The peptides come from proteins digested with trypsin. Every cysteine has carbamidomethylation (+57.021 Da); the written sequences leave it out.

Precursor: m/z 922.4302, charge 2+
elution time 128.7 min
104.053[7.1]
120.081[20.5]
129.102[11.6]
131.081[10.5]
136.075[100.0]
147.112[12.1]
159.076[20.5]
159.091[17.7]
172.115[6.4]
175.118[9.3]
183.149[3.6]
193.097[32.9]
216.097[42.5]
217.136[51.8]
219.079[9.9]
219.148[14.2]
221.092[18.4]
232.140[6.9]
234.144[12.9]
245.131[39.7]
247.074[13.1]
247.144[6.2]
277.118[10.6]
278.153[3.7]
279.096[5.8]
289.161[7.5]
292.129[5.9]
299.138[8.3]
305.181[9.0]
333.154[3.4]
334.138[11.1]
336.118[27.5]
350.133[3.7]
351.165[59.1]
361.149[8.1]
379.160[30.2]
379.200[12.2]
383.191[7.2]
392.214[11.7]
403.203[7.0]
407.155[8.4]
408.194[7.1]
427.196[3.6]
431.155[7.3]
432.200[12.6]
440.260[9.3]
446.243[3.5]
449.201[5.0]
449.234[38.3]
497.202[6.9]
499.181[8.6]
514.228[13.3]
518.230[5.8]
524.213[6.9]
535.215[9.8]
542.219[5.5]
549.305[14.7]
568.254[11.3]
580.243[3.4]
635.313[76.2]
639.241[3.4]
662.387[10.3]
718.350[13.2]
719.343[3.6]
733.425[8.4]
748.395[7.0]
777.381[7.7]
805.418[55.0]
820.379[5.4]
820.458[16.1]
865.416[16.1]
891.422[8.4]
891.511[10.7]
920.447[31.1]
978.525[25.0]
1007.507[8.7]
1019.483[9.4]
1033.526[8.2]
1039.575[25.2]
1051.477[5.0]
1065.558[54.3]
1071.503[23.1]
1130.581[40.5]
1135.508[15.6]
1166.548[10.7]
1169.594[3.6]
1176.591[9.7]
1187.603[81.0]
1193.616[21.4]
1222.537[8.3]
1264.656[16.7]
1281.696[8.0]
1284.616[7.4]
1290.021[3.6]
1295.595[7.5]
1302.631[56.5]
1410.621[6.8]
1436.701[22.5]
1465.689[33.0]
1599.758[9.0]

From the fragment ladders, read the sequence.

For the precursor at m/z 922.4302 in charge state 2+, the neutral mass is 1842.846 Da.

From the C-terminus, the y series, with water plus one proton (19.018) as its origin:
y1 147.112: +128.094 = K
y2 234.144: +87.032 = S
y3 305.181: +71.037 = A
y4 392.214: +87.033 = S
y5 449.234: +57.020 = G
y6 635.313: +186.079 = W
y7 748.395: +113.082 = L/I
y8 805.418: +57.023 = G
y9 920.447: +115.029 = D
y10 1033.526: +113.079 = L/I
y11 1130.581: +97.055 = P
y12 1187.603: +57.022 = G
y13 1302.631: +115.028 = possibly D
y14 1465.689: +163.058 = Y
End of the y ladder to MH+: 378.16 = an unassigned stretch

The b ions, taken from the N-terminus, build up from a proton (1.007):
b2 159.076: +158.069 = a gap (could be A + S, or G + T, in either order)
b3 216.097: +57.021 = G
b4 379.160: +163.063 = Y
b5 542.219: +163.059 = Y

That gives <158.069>GYY<115.028>GPLDGLWGSASK; these steps do not settle the rest. I and L are not distinguished.

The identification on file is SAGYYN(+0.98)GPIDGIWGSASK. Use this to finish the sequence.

158.069 = SA (calculated 158.069)
115.028 = N(+0.98) (calculated 115.027)
The peptide's calculated mass is 1842.842 Da.

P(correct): 0.99
Fragment ions:
* 147.112 = y1
* 234.144 = y2
* 305.181 = y3
* 392.214 = y4
* 449.234 = y5
* 635.313 = y6
* 748.395 = y7
* 805.418 = y8
* 920.447 = y9
* 1033.526 = y10
* 1130.581 = y11
* 1187.603 = y12
* 1302.631 = y13
* 1465.689 = y14
* 159.076 = b2
* 216.097 = b3
* 379.160 = b4
* 542.219 = b5
* 129.102 = y1-H2O
* 1169.594 = y12-H2O
* 1284.616 = y13-H2O
* 361.149 = b4-H2O
* 524.213 = b5-H2O
* 639.241 = b6-H2O
* 131.081 = a2
* 351.165 = a4
* 514.228 = a5
* 193.097 = int GY-CO
* 221.092 = int GY
* 279.096 = int YN(+0.98)
* 292.129 = int AGY
* 336.118 = int YN(+0.98)G
* 383.191 = int N(+0.98)GPI
* 499.181 = int GYYN(+0.98)
* 136.075 = Y immonium
* 159.091 = W immonium